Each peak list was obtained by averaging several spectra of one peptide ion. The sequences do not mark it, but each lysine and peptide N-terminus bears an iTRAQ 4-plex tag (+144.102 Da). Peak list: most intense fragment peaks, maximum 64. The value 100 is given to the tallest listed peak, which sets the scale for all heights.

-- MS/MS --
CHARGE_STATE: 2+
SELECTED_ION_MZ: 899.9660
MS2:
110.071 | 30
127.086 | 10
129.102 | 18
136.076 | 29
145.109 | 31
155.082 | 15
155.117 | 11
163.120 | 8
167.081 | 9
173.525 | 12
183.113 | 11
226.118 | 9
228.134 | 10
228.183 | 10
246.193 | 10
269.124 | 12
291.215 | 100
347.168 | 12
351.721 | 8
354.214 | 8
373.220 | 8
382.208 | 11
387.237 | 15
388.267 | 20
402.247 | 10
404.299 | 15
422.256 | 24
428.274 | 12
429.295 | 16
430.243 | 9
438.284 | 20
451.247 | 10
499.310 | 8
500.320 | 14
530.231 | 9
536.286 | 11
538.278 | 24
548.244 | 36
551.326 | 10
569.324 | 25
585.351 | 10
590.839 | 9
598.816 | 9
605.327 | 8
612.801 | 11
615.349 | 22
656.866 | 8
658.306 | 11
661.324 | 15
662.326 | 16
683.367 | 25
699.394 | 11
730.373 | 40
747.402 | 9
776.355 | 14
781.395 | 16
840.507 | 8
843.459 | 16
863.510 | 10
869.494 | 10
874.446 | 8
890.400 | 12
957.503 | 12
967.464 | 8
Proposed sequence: SDSNIDNLLNFMK 99%
Modifications: only the fixed ones
Elemental formula: C72[13C]6H127N19[15N]2O25S
Explained intensity: 31%
Cleavages seen: 9 of 12
Peak identities:
  291.215 y1
  548.244 b4
  145.109 cleaved tag
  569.324 y3
  683.367 y4
  422.256 y2
  661.324 b5
  776.355 b6
  347.168 b2
  890.400 b7
  530.231 b4-H2O

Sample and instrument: The sample derives from Plasmodium falciparum. Fragment ions were generated by HCD.